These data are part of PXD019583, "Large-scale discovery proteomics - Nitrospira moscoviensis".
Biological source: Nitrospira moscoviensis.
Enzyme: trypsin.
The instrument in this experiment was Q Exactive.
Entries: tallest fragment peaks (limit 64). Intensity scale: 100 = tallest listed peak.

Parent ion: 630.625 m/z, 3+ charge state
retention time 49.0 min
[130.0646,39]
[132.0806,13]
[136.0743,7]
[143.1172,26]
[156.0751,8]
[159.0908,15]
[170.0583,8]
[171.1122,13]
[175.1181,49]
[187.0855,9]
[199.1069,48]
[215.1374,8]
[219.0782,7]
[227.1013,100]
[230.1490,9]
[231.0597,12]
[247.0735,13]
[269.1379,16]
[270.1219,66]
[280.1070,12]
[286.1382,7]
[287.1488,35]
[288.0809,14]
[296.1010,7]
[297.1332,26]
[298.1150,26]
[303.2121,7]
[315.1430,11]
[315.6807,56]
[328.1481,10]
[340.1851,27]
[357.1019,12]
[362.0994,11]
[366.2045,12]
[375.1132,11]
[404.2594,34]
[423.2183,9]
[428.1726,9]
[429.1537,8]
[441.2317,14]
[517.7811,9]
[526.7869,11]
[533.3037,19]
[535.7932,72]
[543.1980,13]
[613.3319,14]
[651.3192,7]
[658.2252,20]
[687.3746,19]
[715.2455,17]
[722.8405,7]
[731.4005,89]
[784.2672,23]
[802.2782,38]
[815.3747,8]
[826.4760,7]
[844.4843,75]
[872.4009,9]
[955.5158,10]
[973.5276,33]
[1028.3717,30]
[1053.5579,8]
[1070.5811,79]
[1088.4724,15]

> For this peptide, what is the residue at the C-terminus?
Arginine, written R.

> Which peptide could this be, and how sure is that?
- QWMDDGSPELTPETKR 99%

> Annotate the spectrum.
y1+ +R = 175.1181, y2+ +K = 303.2121, y3+ +T = 404.2594, y4+ +E = 533.3037, y5++ +P = 315.6807, y6+ +T = 731.4005, y6++ = 366.2045, y7+ +L = 844.4843, y8+ +E = 973.5276, y9+ +P = 1070.5811, y9++ = 535.7932, y13++ = 722.8405, b2+ +QW = 315.1430, y5-NH3+ = 613.3319, y7-H2O+ = 826.4760, y8-H2O+ = 955.5158, y9-NH3+ = 1053.5579, y9-H2O++ = 526.7869, y15-H2O++ = 872.4009, b2-H2O+ = 297.1332, b2-NH3+ = 298.1150, b3-H2O+ = 428.1726, b3-NH3+ = 429.1537, b4-H2O+ = 543.1980, b5-H2O+ = 658.2252, b6-H2O+ = 715.2455, b7-H2O+ = 802.2782, b9-H2O+ = 1028.3717, a2+ = 287.1488, int. TP-CO = 171.1122, int. TP = 199.1069, int. LT = 215.1374, int. MD-CO = 219.0782, int. PE = 227.1013, int. TK = 230.1490, int. DD = 231.0597, int. MD = 247.0735, int. DDG = 288.0809, int. TPE = 328.1481, int. PEL = 340.1851, int. MDD = 362.0994, int. DDGS = 375.1132, int. PELT = 441.2317, immonium W = 159.0908

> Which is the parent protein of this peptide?
Putative Nitrite oxidoreductase, alpha subunit (NITMOv2_4033, A0A0K2GIJ5), residues 142 to 157; the same sequence is also encoded elsewhere (other genes: 3).